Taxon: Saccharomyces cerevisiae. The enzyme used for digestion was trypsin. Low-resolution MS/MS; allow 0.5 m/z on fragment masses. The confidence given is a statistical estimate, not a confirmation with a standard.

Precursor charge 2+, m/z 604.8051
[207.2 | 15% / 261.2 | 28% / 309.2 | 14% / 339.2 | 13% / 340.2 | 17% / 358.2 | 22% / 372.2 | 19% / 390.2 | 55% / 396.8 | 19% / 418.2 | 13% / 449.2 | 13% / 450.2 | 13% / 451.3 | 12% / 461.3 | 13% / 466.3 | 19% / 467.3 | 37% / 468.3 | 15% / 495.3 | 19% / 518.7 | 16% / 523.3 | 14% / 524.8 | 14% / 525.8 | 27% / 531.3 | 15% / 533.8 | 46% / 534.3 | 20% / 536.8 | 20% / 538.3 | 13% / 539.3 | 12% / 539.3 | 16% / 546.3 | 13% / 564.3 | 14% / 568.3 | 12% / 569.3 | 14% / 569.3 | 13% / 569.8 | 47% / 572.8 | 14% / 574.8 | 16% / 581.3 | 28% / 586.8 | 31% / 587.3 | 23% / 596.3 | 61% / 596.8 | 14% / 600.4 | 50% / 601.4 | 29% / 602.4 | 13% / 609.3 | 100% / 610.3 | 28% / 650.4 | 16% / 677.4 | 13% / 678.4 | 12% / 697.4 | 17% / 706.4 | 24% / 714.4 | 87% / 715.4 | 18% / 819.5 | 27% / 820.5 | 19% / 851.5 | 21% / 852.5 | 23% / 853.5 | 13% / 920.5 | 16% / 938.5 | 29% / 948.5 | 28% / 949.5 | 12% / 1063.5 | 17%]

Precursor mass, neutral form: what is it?
(m/z − 1.00728) × 2 = 1207.596 Da.

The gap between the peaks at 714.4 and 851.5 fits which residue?
The difference is 137.1, which corresponds to histidine (H), residue mass 137.1.

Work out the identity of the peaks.
261.2: y2
390.2: y3
600.4: y5
714.4: y6
851.5: y7
938.5: y8
533.8: y9²⁺
569.3: y10²⁺
358.2: b4
495.3: b5
609.3: b6
706.4: b7
819.5: b8
948.5: b9
372.2: y3-H2O
697.4: y6-NH3
340.2: b4-H2O
581.3: a6
920.5: y8-H2O or a9
610.3: b6 M+1
715.4: y6 M+1
949.5: b9 M+1

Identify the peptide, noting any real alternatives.
AAQSHNPIENK
Confidence: confident
Other candidates: -